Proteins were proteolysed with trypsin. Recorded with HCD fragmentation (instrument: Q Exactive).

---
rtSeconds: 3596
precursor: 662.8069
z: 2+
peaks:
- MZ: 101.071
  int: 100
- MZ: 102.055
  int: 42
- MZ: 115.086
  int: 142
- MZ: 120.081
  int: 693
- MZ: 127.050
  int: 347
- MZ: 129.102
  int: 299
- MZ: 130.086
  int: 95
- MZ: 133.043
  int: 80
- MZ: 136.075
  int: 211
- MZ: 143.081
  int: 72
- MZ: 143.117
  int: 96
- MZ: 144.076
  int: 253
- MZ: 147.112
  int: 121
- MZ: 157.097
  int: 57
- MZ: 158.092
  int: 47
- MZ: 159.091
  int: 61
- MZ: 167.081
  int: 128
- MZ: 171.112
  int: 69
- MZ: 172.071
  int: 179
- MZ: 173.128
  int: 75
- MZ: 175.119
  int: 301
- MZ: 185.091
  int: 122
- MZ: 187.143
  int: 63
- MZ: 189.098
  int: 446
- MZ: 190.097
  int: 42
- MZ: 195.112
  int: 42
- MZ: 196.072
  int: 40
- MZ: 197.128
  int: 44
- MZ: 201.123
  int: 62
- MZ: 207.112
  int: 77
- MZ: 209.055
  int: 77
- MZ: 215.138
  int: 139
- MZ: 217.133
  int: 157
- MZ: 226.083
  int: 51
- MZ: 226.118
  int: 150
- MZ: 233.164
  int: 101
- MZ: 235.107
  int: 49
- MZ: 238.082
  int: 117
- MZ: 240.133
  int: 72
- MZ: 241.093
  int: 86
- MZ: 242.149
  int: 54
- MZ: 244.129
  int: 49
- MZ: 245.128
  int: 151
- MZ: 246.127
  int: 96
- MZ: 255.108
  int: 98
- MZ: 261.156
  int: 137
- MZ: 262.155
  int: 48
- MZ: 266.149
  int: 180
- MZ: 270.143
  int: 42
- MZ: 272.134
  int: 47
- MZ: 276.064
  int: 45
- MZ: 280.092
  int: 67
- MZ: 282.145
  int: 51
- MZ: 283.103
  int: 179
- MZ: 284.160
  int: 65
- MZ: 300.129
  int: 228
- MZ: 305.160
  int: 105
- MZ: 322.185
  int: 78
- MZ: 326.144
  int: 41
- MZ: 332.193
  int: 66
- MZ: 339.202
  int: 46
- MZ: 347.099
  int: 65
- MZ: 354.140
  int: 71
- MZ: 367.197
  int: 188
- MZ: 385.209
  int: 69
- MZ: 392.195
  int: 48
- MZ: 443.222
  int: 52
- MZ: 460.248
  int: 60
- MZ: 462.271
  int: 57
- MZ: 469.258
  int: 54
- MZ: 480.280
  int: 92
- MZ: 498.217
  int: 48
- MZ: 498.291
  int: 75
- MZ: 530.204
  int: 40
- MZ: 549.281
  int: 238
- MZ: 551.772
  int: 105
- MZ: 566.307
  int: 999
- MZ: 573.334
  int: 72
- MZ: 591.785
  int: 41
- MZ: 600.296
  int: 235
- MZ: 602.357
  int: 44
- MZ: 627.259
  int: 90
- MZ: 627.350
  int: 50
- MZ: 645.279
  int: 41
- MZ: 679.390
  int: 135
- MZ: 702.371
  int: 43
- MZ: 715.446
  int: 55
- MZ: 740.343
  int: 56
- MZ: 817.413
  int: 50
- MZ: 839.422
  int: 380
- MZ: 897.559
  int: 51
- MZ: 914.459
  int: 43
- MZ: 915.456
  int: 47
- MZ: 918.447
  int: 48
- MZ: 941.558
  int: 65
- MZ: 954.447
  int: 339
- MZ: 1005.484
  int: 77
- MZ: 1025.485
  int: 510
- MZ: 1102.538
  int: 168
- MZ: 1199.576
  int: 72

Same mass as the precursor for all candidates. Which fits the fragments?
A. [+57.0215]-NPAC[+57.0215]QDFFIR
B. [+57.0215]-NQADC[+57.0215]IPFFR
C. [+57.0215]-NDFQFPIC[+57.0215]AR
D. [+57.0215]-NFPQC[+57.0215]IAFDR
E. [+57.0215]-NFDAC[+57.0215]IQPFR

Candidate B, [+57.0215]-NQADC[+57.0215]IPFFR.

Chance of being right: 85%
Fragment ions: 566.307 = y4 | 120.081 = F immonium | 1025.485 = y8 | 839.422 = y6 | 954.447 = y7 | 175.119 = y1 | 144.076 = a1 | 549.281 = y4-NH3 | 300.129 = b2 | 172.071 = b1 | 283.103 = b2-NH3 | 679.390 = y5 | 305.160 = y2-NH3 | 101.071 = Q immonium | 133.043 = C(cam) immonium | 322.185 = y2 | 354.140 = b3-NH3 | 347.099 = int(ADC[+57.0215]) | 469.258 = y3 | 392.195 = int(PFF) | 272.134 = a2 | 158.092 = y1-NH3